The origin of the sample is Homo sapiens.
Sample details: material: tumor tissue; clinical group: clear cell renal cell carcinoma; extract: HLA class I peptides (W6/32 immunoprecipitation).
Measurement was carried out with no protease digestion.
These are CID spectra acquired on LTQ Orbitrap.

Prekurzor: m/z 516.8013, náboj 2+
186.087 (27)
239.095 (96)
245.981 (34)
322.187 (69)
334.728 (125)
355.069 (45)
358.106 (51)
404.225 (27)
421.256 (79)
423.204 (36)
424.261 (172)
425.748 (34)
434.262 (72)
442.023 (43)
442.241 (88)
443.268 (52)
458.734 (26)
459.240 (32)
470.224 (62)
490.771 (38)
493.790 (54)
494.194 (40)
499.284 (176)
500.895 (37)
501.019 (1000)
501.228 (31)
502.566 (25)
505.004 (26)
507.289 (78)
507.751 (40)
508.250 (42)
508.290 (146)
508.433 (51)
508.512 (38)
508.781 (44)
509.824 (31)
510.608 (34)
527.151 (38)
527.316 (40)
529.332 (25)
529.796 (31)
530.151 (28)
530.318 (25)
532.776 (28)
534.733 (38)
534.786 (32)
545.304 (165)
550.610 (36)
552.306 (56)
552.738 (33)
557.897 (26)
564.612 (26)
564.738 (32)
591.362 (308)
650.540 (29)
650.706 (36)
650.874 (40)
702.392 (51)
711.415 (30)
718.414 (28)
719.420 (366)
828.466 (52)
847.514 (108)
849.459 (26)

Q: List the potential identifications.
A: GQKQGIVRF - 99%

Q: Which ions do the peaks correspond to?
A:
186.087,b2
322.187,y2
404.225,y3-NH3
421.256,y3
424.261,y7^2+
425.748,b8-NH3^2+
434.262,b8^2+
442.241,b4
508.290,parent-NH3^2+
591.362,y5
702.392,y6-NH3
711.415,b7
719.420,y6
847.514,y7

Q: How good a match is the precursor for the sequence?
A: Calc. m/z 516.8011, error +0.4 ppm.

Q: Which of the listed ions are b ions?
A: b2, b4, b7 and b8.

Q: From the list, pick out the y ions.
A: y2, y3, y5, y6 and y7.